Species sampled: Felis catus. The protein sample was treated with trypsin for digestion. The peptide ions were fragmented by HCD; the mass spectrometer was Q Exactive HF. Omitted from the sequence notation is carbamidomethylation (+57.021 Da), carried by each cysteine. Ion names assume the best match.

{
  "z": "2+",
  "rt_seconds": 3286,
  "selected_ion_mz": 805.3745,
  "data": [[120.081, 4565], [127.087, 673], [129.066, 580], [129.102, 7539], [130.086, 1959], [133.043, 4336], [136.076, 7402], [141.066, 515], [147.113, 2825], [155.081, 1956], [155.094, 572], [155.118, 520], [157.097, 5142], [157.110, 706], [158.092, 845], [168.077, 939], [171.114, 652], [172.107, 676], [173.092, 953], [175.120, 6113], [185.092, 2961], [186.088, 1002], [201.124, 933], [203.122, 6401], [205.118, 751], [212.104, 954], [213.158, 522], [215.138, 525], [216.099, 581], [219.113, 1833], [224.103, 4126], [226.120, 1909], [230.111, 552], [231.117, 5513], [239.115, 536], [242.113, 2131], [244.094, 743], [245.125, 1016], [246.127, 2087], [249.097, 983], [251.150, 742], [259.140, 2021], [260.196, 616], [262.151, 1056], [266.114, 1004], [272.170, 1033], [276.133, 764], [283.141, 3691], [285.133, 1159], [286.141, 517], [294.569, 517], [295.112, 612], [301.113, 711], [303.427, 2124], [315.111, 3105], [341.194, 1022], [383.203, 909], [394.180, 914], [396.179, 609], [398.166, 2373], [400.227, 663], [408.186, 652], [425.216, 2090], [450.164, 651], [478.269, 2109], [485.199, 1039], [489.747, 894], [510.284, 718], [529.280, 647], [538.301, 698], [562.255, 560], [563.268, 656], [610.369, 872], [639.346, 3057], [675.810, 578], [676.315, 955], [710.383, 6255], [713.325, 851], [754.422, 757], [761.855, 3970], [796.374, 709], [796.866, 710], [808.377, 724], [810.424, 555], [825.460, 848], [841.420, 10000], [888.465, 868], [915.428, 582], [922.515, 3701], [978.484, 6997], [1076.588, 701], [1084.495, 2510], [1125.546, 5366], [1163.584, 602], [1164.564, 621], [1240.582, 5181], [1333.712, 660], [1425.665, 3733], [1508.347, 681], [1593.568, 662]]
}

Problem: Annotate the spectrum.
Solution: y7 (841.42), Y immonium (136.08), y8 (978.48), y6 (710.38), y1 (175.12), y9 (1125.55), y10 (1240.58), a2 (157.10), F immonium (120.08), b3-18 (224.10), y13^2+ (761.86), y12 (1425.67), internal PGQ (283.14), y5 (639.35), b2 (185.09), internal PGQD (398.17), b3 (242.11), y3 (425.22), internal PG (155.08), internal FH (285.13), y2 (262.15), b5 (485.20), y2-17 (245.13), internal GQ (186.09), y11-17^2+ (676.32), internal AT (173.09), y8^2+ (489.75), y12^2+ (713.33), y1-17 (158.09), internal QD (244.09), internal GQD (301.11), p-17^2+ (796.87), p-18^2+ (796.37), y1-18 (157.11), y4 (538.30), internal PG-28 (127.09), y9^2+ (563.27), y3-17 (408.19), internal QD-28 (216.10), y11-18^2+ (675.81), internal TL (215.14)

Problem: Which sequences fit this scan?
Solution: SPGQDFHMATLYSR
Match probability: 99%
Alternative assignments: nothing close